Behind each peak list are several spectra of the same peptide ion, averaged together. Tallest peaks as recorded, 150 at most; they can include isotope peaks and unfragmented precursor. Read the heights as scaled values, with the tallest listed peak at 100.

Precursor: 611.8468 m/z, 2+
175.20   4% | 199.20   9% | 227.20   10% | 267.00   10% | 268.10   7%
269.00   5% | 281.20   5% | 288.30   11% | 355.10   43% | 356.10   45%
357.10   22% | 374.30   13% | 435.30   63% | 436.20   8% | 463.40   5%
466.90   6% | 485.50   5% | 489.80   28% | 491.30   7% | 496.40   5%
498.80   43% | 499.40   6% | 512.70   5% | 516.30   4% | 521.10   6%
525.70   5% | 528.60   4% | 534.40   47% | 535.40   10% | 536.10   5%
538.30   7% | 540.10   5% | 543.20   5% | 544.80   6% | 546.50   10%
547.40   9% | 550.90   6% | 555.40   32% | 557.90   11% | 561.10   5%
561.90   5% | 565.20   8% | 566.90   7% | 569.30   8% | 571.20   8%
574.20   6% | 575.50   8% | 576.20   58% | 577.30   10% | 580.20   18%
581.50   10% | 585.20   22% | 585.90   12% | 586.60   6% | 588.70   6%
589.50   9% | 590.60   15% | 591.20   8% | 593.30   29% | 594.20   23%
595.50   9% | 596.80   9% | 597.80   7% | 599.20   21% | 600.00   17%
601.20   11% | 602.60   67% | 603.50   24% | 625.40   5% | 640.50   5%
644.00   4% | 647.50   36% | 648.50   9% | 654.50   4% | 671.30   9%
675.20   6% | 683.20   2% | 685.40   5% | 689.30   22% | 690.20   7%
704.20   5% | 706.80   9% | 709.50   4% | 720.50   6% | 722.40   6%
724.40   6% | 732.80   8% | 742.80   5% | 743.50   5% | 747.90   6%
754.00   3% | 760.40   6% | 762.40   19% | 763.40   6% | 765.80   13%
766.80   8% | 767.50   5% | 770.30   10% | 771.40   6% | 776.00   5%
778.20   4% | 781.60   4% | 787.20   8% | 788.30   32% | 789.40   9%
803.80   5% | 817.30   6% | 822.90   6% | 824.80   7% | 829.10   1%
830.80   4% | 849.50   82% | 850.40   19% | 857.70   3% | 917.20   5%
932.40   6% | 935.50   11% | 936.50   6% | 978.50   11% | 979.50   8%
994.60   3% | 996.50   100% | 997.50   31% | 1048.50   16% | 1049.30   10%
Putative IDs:
- ILM[Oxidation]SDIVFLR (very high)
Mods: oxidation on M3
Monoisotopic mass: 1221.6791 Da
Source protein: Ribosome biogenesis protein bms1 (bms1, O94653)
Species: Schizosaccharomyces pombe
Fragment ions: 996.50 = y(8), 849.50 = y(7), 602.60 = precursor-H2O 2+, 435.30 = y(3), 576.20 = b(5), 534.40 = y(4), 356.10 = b(3)-H2O, 498.80 = y(8) 2+, 647.50 = y(5), 788.30 = b(7), 555.40 = y(9) 2+, 997.50 = y(8) iso1, 689.30 = b(6), 762.40 = y(6), 850.40 = y(7) iso1, 1048.50 = b(9), 374.30 = b(3), 288.30 = y(2), 978.50 = y(8)-H2O, 935.50 = b(8), 577.30 = b(5) iso1, 227.20 = b(2), 535.40 = y(4) iso1, 770.30 = b(7)-H2O, 1049.30 = b(9) iso1, 648.50 = y(5) iso1, 199.20 = a(2), 671.30 = b(6)-H2O, 789.40 = b(7) iso1, 436.20 = y(3) iso1, 690.20 = b(6) iso1, 760.40 = a(7), 936.50 = b(8) iso1, 763.40 = y(6) iso1, 771.40 = b(7)-H2O iso1, 516.30 = y(4)-H2O, 175.20 = y(1)

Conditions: The material is from Schizosaccharomyces pombe. The fragments were produced by CID. Fragments were measured at unit resolution, so match them within 0.5 m/z.